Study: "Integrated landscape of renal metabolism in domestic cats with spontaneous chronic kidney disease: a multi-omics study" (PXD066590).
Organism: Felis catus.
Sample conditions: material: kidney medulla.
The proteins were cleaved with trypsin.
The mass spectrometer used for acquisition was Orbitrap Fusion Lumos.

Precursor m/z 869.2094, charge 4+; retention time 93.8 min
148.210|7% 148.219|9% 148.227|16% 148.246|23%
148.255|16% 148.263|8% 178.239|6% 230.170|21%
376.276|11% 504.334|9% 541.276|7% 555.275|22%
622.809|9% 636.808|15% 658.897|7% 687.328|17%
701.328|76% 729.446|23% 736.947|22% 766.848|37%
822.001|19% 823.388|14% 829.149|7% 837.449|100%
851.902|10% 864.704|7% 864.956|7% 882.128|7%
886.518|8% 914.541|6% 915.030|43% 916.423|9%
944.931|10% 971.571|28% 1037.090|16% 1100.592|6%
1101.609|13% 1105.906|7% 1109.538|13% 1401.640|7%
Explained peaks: 376.28 is y1, 504.33 is y2, 729.45 is y4, 658.90 is y7^2, 736.95 is y9^2, 822.00 is y11^2, 886.52 is y12^2, 915.03 is y13^2, 971.57 is y14^2, 1037.09 is y15^2, 1101.61 is y16^2, 1109.54 is b8, 555.28 is b8^2, 636.81 is b9^2, 1401.64 is b10, 701.33 is b10^2, 766.85 is b11^2, 823.39 is b12^2, 851.90 is b13^2, 916.42 is b14^2, 944.93 is b15^2, 864.70 is prec-H2O^4, 864.96 is prec-NH3^4, 230.17 is cleaved tag
Matches:
#1 (+229.16)-RTGYESGEYEMLGEGLGVK(+229.16)ETPQQK(+229.16) - 99%
Mods: a TMT 6/10/11-plex tag on the N-terminus, a TMT 6/10/11-plex tag on K19 and a TMT 6/10/11-plex tag on K25
Chemical formula: C143[13C]12H248N35[15N]3O49S
Backbone bonds with an ion: 13 of 24
Protein: Dynactin subunit 2 (DCTN2, A0ABI7YXV2)
Species: Felis catus
Measured neutral mass: 3472.808 Da
Residues whose order the peaks leave open: R1-E8, G17-V18, K19-T21, P22-Q23